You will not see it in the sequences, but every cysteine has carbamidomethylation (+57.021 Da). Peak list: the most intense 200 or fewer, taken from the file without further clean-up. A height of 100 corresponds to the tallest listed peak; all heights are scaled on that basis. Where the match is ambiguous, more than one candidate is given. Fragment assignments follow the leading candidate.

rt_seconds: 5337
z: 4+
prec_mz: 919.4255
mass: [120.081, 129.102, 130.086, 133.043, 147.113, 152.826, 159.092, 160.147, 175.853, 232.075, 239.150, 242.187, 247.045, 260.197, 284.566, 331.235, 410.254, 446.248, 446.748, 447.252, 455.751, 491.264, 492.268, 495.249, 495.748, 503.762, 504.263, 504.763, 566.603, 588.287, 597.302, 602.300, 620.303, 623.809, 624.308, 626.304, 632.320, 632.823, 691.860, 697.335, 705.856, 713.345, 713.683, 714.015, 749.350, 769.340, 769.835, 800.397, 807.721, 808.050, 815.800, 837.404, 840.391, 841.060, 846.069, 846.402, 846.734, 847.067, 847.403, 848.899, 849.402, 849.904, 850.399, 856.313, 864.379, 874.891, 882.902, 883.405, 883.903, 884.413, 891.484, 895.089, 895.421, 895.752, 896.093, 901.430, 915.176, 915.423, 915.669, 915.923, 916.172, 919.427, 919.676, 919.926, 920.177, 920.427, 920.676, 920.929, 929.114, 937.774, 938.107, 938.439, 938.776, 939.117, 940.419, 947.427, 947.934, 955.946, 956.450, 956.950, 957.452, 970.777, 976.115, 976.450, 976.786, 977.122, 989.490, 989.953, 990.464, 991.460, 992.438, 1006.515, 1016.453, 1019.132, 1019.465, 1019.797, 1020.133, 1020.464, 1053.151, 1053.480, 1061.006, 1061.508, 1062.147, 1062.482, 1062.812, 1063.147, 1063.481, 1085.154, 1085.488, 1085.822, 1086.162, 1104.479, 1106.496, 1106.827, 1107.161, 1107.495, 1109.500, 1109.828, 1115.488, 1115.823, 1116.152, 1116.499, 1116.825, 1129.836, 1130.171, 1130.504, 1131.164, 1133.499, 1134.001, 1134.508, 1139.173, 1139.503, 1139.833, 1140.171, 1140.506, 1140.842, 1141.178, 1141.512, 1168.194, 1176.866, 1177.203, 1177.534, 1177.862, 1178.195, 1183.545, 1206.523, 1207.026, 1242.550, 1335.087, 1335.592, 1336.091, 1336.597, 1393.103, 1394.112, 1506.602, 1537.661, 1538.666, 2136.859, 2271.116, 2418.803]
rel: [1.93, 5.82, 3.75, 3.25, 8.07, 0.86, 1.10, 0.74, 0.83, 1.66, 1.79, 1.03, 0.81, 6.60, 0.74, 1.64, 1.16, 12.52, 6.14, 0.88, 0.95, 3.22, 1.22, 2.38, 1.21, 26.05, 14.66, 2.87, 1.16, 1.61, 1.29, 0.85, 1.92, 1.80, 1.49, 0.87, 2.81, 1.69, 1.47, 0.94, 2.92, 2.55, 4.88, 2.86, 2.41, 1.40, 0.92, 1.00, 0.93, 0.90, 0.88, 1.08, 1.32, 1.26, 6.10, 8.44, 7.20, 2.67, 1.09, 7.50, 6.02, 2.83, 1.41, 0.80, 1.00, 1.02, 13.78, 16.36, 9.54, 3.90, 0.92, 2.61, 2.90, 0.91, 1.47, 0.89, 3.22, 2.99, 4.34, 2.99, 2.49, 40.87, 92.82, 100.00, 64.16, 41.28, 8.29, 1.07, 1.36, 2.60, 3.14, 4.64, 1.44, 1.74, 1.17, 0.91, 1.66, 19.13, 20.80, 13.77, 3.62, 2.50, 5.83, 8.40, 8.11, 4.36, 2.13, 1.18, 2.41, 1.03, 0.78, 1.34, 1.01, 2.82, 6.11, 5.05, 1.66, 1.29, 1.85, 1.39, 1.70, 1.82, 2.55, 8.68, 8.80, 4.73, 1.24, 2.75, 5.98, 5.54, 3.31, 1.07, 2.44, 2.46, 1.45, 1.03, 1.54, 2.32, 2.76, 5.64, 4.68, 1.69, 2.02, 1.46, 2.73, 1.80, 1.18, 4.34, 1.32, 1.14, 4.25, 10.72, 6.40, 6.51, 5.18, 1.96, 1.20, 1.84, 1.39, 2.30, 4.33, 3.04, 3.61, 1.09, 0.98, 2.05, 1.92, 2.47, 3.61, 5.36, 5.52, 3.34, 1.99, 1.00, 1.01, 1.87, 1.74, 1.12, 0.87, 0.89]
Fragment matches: {"147.113": "y1", "260.197": "y2", "331.235": "y3", "491.264": "y4", "620.303": "y5", "749.350": "y6", "864.379": "y7", "992.438": "y8", "1139.503": "y9", "1537.661": "y12", "769.340": "y12++", "882.902": "y14++", "940.419": "y15++", "989.953": "y16++", "1104.479": "y18++", "1206.523": "y20++", "1335.087": "y22++", "891.484": "b7", "446.248": "b7++", "1006.515": "b8", "503.762": "b8++", "632.320": "b10++", "705.856": "b11++", "848.899": "b14++", "955.946": "b16++", "713.345": "b18+++", "807.721": "b20+++", "846.069": "b21+++", "895.089": "b22+++", "937.774": "b23+++", "976.115": "b24+++", "1019.132": "b25+++", "1062.147": "b26+++", "1115.488": "b27+++", "1139.173": "b28+++", "1176.866": "b29+++", "129.102": "y1-H2O", "130.086": "y1-NH3", "242.187": "y2-H2O", "602.300": "y5-H2O", "239.150": "b2-NH3", "120.081": "b2-NH3++", "989.490": "b8-NH3", "495.249": "b8-NH3++", "588.287": "b9-NH3++", "623.809": "b10-NH3++", "697.335": "b11-NH3++", "840.391": "b14-NH3++", "947.427": "b16-NH3++", "1061.006": "b18-NH3++", "915.176": "p-NH3++++", "919.427": "p++++", "232.075": "int CA", "133.043": "imm C(cam)", "159.092": "imm W", "446.748": "b7++ 13C", "447.252": "b7++ 13C2", "492.268": "y4 13C", "495.748": "b8-NH3++ 13C", "504.263": "b8++ 13C", "504.763": "b8++ 13C2", "624.308": "b10-NH3++ 13C", "632.823": "b10++ 13C", "713.683": "b18+++ 13C", "714.015": "b18+++ 13C2", "769.835": "y12++ 13C", "808.050": "b20+++ 13C", "846.402": "b21+++ 13C", "846.734": "b21+++ 13C2", "847.067": "b21+++ 13C3", "849.402": "b14++ 13C", "849.904": "b14++ 13C2", "850.399": "b14++ 13C3", "883.405": "y14++ 13C", "883.903": "y14++ 13C2", "884.413": "y14++ 13C3", "895.421": "b22+++ 13C", "895.752": "b22+++ 13C2", "896.093": "b22+++ 13C3", "915.423": "p-NH3++++ 13C", "915.669": "p-NH3++++ 13C2", "915.923": "p-NH3++++ 13C3", "919.676": "p++++ 13C", "919.926": "p++++ 13C2", "920.177": "p++++ 13C3", "938.107": "b23+++ 13C", "938.439": "b23+++ 13C2", "938.776": "b23+++ 13C3", "947.934": "b16-NH3++ 13C", "956.450": "b16++ 13C", "956.950": "b16++ 13C2", "957.452": "b16++ 13C3", "976.450": "b24+++ 13C", "976.786": "b24+++ 13C2", "977.122": "b24+++ 13C3", "1019.465": "b25+++ 13C", "1019.797": "b25+++ 13C2", "1020.133": "b25+++ 13C3", "1061.508": "b18-NH3++ 13C", "1062.482": "b26+++ 13C", "1062.812": "b26+++ 13C2", "1063.147": "b26+++ 13C3", "1115.823": "b27+++ 13C", "1116.152": "b27+++ 13C2", "1140.506": "y9 13C", "1141.512": "y9 13C2", "1177.203": "b29+++ 13C", "1177.534": "b29+++ 13C2", "1177.862": "b29+++ 13C3", "1207.026": "y20++ 13C", "1335.592": "y22++ 13C", "1336.091": "y22++ 13C2", "1336.597": "y22++ 13C3", "1538.666": "y12 13C"}
Proposed peptides:
  VRHRLNDDWAFGNDVDARPWDFQDEECALK: 0.99
Mods: only the fixed ones; Calculated mass: 3673.6757 Da; Intensity explained: 83%; Cleavages seen: 19 of 29; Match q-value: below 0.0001; Protein match: Striatin-interacting protein 1 (LOC113500551, A0A7E5W910); Residues whose order the peaks leave open: V1-D7, W9-A10, N13-D14, A17-R18, P19-W20

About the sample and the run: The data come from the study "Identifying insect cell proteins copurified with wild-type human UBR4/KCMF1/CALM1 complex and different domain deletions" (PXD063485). Sampled organism(s): Trichoplusia ni. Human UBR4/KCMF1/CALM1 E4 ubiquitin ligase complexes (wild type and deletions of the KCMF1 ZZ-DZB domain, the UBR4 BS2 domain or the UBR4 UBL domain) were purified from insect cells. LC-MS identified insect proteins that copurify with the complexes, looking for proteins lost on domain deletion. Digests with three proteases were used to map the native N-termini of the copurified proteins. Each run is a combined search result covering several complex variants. The sample: strain: High Five cells; material: purified recombinant human UBR4/KCMF1/CALM1 complex with copurified insect proteins; extract: HisTrap affinity and size-exclusion purification. The protein sample was treated with trypsin for digestion. Data were collected with HCD fragmentation on Orbitrap Exploris 480.